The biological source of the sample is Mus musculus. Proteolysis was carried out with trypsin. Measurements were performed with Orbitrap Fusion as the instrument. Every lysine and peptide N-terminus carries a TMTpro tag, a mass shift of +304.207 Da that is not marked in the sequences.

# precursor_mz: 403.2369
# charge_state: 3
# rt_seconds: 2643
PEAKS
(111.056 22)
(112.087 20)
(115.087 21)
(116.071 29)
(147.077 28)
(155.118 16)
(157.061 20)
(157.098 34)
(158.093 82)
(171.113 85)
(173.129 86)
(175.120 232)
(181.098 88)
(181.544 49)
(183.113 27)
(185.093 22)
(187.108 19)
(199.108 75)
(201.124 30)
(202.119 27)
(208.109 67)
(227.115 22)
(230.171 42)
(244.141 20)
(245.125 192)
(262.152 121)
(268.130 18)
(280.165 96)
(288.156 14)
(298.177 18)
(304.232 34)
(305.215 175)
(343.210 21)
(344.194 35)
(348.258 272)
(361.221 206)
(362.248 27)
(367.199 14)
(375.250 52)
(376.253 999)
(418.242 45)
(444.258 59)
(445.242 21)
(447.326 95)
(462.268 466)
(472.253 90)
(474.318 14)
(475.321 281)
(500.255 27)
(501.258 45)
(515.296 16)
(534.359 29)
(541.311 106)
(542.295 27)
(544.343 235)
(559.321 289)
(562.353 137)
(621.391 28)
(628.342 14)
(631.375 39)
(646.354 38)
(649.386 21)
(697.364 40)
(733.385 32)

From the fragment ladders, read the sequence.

Precursor neutral mass is 1206.689 Da (m/z 403.2369, charge state 3+).

Stepping through the y ions from the C-terminus, beginning from water plus a proton (19.018):
y1 175.120: +156.102 = R
y2 262.152: +87.032 = S
y3 361.221: +99.069 = V
y4 462.268: +101.047 = T
y5 559.321: +97.053 = P
y6 646.354: +87.033 = S
y7 733.385: +87.031 = S
MH+ exceeds the last y ion by 474.31, corresponding to maybe A + V, or G + L/I, after taking off the terminal +304.21; order not shown

b series, N-terminal residue first, counted from a proton (1.007):
b1 376.253: +375.246 = A with the terminal +304.21
b2 475.321: +99.068 = V
b3 562.353: +87.032 = S
b4 649.386: +87.033 = S

Assigned peptide AVSSPTVSR, theoretical mass 1206.689 Da.

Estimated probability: 0.99
Peak labels: y1 at 175.120, y2 at 262.152, y3 at 361.221, y4 at 462.268, y5 at 559.321, y5²⁺ at 280.165, y6 at 646.354, y7 at 733.385, y7²⁺ at 367.199, b1 at 376.253, b2 at 475.321, b3 at 562.353, b4 at 649.386, y1-NH3 at 158.093, y2-H2O at 244.141, y2-NH3 at 245.125, y3-H2O at 343.210, y3-NH3 at 344.194, y4-H2O at 444.258, y4-NH3 at 445.242, y5-H2O at 541.311, y5-NH3 at 542.295, y6-H2O at 628.342, b3-H2O at 544.343, b4-H2O at 631.375, a1 at 348.258, a2 at 447.326, a3 at 534.359, a4 at 621.391, int. SP-CO at 157.098, int. PT-CO at 171.113, int. TV-CO at 173.129, int. PT-H2O at 181.098, int. TV-H2O at 183.113, int. SP at 185.093, int. VS at 187.108, int. PT at 199.108, int. TV at 201.124, int. TVS at 288.156, int. PTV at 298.177, Imm-R-NH3 at 112.087, cleaved tag at 305.215